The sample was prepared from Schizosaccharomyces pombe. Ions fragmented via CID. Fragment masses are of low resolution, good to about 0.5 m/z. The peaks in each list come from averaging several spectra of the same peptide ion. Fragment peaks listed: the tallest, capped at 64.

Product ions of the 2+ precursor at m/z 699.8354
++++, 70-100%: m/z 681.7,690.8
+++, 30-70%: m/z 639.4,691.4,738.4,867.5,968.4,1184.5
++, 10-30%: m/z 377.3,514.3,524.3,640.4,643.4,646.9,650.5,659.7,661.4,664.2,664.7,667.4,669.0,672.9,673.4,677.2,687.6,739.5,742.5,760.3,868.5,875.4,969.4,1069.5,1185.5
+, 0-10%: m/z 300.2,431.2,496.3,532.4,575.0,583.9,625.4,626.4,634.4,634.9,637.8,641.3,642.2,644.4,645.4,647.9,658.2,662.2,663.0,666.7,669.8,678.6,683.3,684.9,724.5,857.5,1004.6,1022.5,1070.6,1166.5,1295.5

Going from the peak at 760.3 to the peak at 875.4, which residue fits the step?
For a gap of 115.1, the match is aspartate (D), with residue mass 115.0.

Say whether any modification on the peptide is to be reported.
No modification to report.

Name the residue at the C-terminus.
K = lysine.

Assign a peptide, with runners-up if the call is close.
#1 LTDTTEVDFTEK | secure, 99%

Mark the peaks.
mz,ion
377.3,y(3) +TEK
524.3,y(4) +F
639.4,y(5) +D
738.4,y(6) +V
867.5,y(7) +E
968.4,y(8) +T
1069.5,y(9) +T
1184.5,y(10) +D
431.2,b(4)
532.4,b(5) +T
661.4,b(6) +E
760.3,b(7) +V
875.4,b(8) +D
1022.5,b(9) +F
1166.5,y(10)-H2O
514.3,b(5)-H2O
742.5,b(7)-H2O
857.5,b(8)-H2O
1004.6,b(9)-H2O
643.4,b(6)-H2O or y(11)++
690.8,p-H2O++
640.4,y(5) isotope
739.5,y(6) isotope
868.5,y(7) isotope
969.4,y(8) isotope
1070.6,y(9) isotope
1185.5,y(10) isotope

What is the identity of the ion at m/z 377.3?
The annotation at m/z 377.3 is y(3), which stands for the last 3 residues (TEK), charge 1+.

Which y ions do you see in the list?
y3, y4, y5, y6, y7, y8, y9 and y10.

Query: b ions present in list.
b4, b5, b6, b7, b8 and b9.

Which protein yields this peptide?
Fe-S cluster assembly protein dre2 (dre2, O74821), residues 223 to 234.